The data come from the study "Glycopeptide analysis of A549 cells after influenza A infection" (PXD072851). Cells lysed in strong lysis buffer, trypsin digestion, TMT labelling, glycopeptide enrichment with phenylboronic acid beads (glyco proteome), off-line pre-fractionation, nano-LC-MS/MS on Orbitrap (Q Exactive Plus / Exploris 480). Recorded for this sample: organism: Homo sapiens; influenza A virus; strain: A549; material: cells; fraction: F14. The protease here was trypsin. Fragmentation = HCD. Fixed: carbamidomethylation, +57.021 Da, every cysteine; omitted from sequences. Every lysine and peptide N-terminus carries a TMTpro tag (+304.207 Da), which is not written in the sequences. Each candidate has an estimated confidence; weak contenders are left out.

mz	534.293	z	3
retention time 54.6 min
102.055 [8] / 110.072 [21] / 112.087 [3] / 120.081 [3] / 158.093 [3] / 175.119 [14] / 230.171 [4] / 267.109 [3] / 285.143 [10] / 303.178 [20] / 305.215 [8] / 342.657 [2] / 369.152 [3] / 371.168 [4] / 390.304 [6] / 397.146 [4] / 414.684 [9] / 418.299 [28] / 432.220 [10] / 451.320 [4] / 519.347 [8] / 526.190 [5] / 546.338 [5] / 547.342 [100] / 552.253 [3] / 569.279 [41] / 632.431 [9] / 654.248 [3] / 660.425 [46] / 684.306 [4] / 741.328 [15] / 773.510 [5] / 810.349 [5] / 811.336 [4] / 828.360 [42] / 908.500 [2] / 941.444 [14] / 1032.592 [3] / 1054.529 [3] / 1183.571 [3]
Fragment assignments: 175.119 y1 +R | 303.178 y2 +Q | 432.220 y3 +E | 569.279 y4 +H | 285.143 y4++ | 684.306 y5 +D | 342.657 y5++ | 741.328 y6 +G | 371.168 y6++ | 828.360 y7 +S | 414.684 y7++ | 941.444 y8 +L | 1054.529 y9 +I | 1183.571 y10 +E | 418.299 b1 +L | 547.342 b2 +E | 660.425 b3 +I | 773.510 b4 +L | 1032.592 b7 +SGD | 158.093 y1-NH3 | 552.253 y4-NH3 | 810.349 y7-H2O | 811.336 y7-NH3 | 390.304 a1 | 519.347 a2 | 632.431 a3 | 267.109 int(HE) | 397.146 int(SGDH) | 102.055 imm(E) | 110.072 imm(H) | 112.087 imm(R-NH3) | 305.215 tag ion
Proposed peptide: LEILSGDHEQR (high)
Mods: only the fixed ones | Elemental formula: C62[13C]7H114N18[15N]2O23 | Calculated monoisotopic mass: 1599.8541 Da | Share of listed intensity explained: 94% | From protein: La-related protein 7 (LARP7, Q4G0J3) | Residues: 521-531 | Taxon: Homo sapiens | Residues the ladder does not order: none